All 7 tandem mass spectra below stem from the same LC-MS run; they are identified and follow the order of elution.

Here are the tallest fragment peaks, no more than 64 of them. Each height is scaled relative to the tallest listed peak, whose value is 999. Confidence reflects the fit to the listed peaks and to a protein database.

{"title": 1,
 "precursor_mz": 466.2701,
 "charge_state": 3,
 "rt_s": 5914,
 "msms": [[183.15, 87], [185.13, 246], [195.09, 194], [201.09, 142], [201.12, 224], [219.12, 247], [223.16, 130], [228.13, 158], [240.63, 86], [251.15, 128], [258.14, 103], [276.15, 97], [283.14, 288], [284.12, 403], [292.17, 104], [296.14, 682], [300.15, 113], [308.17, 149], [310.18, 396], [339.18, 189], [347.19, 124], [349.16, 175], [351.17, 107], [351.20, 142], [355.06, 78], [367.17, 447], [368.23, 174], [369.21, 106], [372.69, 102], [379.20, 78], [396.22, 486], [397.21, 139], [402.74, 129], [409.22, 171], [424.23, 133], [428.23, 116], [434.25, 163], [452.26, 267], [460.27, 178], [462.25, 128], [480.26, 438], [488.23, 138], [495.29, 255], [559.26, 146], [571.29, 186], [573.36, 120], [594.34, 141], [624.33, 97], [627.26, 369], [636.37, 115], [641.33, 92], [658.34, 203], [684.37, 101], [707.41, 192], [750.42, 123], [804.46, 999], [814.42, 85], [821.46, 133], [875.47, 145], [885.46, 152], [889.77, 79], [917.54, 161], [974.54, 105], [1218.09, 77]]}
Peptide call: IATGHIPANLVYK
Match confidence: secure
Mass error: +0.7 ppm
Ion assignments: 185.13: b2, 240.63: b5²⁺, 283.14: PAN internal, 292.17: y2-H2O, 296.14: TGH internal, 308.17: GHI internal, 310.18: y2, 367.17: ATGH internal, 396.22: IPAN internal, 402.74: y7²⁺, 409.22: TGHI internal, 452.26: a5, 462.25: b5-H2O, 480.26: b5, 495.29: PANLV internal, 636.37: y5, 707.41: y6, 804.46: y7, 875.47: b9, 917.54: y8
Likely interfering peptide: LPADIAGVVAHGM[+15.9949]K [z=3] - 351.17: y3, 397.21: b4, 488.23: y4, 559.26: y5, 658.34: y6, 814.42: y8, 885.46: y9

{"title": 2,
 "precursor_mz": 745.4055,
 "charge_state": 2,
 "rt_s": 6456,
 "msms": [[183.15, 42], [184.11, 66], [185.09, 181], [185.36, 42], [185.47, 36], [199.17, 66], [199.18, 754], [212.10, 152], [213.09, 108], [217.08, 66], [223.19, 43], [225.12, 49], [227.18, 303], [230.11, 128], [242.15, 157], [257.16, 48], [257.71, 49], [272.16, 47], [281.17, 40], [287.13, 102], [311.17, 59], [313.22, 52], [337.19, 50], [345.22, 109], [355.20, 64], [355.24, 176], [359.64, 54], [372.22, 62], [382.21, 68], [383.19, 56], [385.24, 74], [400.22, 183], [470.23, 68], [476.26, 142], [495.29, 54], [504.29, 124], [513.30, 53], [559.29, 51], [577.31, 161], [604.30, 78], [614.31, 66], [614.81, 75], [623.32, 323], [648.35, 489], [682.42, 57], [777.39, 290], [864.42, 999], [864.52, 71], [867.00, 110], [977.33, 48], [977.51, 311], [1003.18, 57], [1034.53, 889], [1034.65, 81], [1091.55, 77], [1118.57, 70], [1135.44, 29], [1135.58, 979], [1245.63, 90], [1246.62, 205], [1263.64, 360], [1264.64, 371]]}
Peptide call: IIQTGLSEATMAVR
Match confidence: secure
Mass error: -0.4 ppm
Ion assignments: 199.18: a2, 212.10: QT-H2O internal, 217.08: SE internal, 227.18: b2, 230.11: QT internal, 242.15: IQ internal, 257.16: y2-NH3, 272.16: TGL internal, 287.13: QTG internal, 345.22: y3, 355.24: b3, 400.22: IQTG internal, 476.26: y4, 495.29: b5-H2O, 513.30: b5, 559.29: y11-H2O²⁺, 577.31: y5, 623.32: y12-H2O²⁺, 648.35: y6, 777.39: y7, 864.42: y8, 977.51: y9, 1034.53: y10, 1135.58: y11, 1245.63: y12-H2O, 1246.62: y12-NH3, 1263.64: y12, 1264.64: y12 iso1

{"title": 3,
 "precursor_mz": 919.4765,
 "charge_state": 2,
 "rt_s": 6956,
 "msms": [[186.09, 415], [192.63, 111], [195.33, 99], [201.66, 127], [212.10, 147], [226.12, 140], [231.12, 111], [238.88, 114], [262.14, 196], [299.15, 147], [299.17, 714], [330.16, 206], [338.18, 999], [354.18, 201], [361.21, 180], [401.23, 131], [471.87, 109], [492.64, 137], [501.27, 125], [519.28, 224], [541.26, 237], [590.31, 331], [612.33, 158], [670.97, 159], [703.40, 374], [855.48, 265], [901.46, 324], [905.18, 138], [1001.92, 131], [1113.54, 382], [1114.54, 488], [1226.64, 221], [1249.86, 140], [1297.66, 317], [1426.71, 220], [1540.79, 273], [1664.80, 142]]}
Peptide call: NAIIEAIGHPQQIDYR
Match confidence: probable
Mass error: -5.3 ppm
Ion assignments: 186.09: b2, 226.12: PQ internal, 299.17: b3, 338.18: y2, 354.18: PQQ internal, 612.33: b6, 901.46: y7-H2O, 1113.54: y9, 1114.54: y9 iso1, 1226.64: y10, 1297.66: y11, 1426.71: y12

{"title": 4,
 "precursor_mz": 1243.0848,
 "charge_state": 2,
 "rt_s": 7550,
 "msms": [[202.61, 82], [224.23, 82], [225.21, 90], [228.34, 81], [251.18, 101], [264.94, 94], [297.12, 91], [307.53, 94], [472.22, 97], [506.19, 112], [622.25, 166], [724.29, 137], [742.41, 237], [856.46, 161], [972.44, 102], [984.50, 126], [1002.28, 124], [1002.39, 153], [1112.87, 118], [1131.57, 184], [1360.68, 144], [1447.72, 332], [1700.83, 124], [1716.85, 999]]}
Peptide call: SGYENAFPTASTQFQNPEVLER
Match confidence: probable
Mass error: -0.3 ppm
Ion assignments: 622.25: b6, 742.41: y6, 856.46: y7, 984.50: y8, 1131.57: y9, 1360.68: y11, 1447.72: y12, 1716.85: y15

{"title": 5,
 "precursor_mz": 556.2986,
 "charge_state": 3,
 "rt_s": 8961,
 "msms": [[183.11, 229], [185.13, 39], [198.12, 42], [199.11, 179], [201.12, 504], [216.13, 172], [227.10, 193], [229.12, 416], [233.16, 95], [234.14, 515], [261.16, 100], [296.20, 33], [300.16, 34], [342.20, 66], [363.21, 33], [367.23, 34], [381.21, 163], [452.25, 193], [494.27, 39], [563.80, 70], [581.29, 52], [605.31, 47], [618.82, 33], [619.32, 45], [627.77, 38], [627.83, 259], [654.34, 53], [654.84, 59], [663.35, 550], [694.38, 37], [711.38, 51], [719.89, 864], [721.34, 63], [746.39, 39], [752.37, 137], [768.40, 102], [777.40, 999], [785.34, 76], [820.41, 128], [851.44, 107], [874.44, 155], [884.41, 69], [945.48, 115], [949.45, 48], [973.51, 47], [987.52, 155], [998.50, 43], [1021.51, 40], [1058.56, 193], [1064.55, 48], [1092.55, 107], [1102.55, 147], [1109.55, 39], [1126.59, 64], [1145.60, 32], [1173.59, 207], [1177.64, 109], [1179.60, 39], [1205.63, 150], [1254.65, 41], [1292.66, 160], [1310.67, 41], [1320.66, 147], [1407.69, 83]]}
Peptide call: LDLAQFRELEAFSK
Match confidence: secure
Mass error: +0.8 ppm
Ion assignments: 185.13: LA internal, 201.12: a2, 216.13: y2-H2O, 229.12: b2, 234.14: y2, 300.16: DLA internal, 342.20: b3, 363.21: y3-H2O, 381.21: y3, 452.25: y4, 563.80: y9²⁺, 581.29: y5, 618.82: y10-H2O²⁺, 619.32: y10-NH3²⁺, 627.83: y10²⁺, 654.34: y11-H2O²⁺, 654.84: y11-NH3²⁺, 663.35: y11²⁺, 694.38: y6, 711.38: y12-NH3²⁺, 719.89: y12²⁺, 752.37: b13-NH3²⁺, 768.40: y13-H2O²⁺, 777.40: y13²⁺, 973.51: b8, 1126.59: y9, 1254.65: y10

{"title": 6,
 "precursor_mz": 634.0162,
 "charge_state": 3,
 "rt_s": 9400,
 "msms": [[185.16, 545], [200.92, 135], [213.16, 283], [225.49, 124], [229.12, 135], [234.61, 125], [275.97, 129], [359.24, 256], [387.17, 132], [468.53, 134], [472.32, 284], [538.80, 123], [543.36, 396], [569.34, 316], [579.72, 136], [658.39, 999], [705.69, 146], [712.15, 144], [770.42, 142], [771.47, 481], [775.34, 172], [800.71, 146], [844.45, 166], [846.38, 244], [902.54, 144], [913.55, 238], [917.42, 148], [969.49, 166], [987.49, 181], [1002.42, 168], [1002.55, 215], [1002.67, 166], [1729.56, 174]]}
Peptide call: VLSAKEETEAALDALIAR
Match confidence: probable
Mass error: -2.4 ppm
Ion assignments: 185.16: a2, 213.16: b2, 229.12: LD internal, 359.24: y3, 472.32: y4, 543.36: y5, 658.39: y6, 771.47: y7, 844.45: y16²⁺, 913.55: y9, 969.49: b9-H2O, 987.49: b9

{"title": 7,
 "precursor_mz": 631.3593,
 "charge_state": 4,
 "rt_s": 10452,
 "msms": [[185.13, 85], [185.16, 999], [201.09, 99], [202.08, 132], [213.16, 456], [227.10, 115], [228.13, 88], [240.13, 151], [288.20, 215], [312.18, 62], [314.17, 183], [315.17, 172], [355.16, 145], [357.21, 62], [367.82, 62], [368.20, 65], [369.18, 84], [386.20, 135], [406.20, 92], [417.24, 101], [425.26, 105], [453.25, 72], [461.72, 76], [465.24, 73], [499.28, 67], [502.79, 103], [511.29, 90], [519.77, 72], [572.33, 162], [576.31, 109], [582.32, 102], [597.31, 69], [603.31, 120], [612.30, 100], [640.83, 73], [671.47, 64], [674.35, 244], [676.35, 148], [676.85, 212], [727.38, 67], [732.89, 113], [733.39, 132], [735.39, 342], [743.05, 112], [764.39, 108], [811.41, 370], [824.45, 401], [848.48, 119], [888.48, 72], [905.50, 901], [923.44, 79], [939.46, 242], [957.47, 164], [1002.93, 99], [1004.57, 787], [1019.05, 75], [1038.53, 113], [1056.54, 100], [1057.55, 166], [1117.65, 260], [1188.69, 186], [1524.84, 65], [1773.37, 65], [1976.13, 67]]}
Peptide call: LVEKPEQPVSNLAIVGLYFLHR
Match confidence: secure
Mass error: +1.0 ppm
Ion assignments: 185.13: LA internal, 185.16: a2, 202.08: SN internal, 213.16: b2, 227.10: PE internal, 228.13: NL internal, 312.18: y2, 315.17: SNL internal, 355.16: PEQ internal, 357.21: VEK internal, 368.20: y5²⁺, 386.20: SNLA internal, 425.26: y3, 453.25: y7²⁺, 502.79: y8²⁺, 511.29: PVSNL internal, 572.33: y4, 582.32: PVSNLA internal, 735.39: y5, 824.45: b7, 848.48: y6, 888.48: y7-NH3, 905.50: y7, 1004.57: y8, 1117.65: y9, 1188.69: y10
Likely interfering peptide: IVEGPM[+15.9949]KDAVIAELVQHAADELR [z=4] - 288.20: y2, 417.24: y3, 603.31: y5, 674.35: y6, 811.41: y7, 939.46: y8, 957.47: b9, 1038.53: y9, 1056.54: b10

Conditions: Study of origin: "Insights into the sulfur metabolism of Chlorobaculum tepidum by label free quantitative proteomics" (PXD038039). The sample originates from Chlorobaculum tepidum TLS. Sample conditions: material: whole cell lysate; time: 40 hours post incubation. Digestion was done with trypsin. Fragmentation was carried out by HCD.